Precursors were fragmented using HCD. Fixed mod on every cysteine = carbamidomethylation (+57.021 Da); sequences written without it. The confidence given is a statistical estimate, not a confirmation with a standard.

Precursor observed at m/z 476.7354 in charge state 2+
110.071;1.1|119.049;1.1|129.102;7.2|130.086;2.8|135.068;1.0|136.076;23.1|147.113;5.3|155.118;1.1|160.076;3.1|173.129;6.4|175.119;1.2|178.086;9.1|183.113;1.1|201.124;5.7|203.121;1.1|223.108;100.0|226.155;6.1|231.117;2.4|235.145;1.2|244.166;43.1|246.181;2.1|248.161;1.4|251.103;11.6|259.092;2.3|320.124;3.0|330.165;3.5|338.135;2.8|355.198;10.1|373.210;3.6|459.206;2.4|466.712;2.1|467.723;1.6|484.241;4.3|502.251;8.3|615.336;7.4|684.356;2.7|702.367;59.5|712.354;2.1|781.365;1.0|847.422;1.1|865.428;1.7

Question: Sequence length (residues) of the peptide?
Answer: Residues: 8.

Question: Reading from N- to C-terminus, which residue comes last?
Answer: Lysine, symbol K.

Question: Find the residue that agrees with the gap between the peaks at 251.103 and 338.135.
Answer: Between the peaks lies a gap of 87.032, matching serine (S), for which the residue mass is 87.032.

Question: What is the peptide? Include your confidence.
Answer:
#1 SYSLEEPK (99%)

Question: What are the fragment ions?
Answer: 129.102: y1-H2O, 130.086: y1-NH3, 136.076: Imm-Y, 147.113: y1, 173.129: int. SL-CO, 183.113: int. SL-H2O, 201.124: int. SL, 223.108: a2, 226.155: y2-H2O, 244.166: y2, 251.103: b2, 259.092: int. EE, 320.124: b3-H2O, 330.165: int. SLE, 338.135: b3, 355.198: y3-H2O, 373.210: y3, 459.206: int. SLEE, 484.241: y4-H2O, 502.251: y4, 615.336: y5, 684.356: y6-H2O, 702.367: y6, 847.422: y7-H2O, 865.428: y7

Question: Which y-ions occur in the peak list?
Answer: y1, y2, y3, y4, y5, y6 and y7.

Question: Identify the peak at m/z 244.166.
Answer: It is y2 at m/z 244.166: the last 2 residues (PK), charge 1+.

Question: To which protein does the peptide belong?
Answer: Syndecan-1 (SDC1, P18827), residues 285 to 292.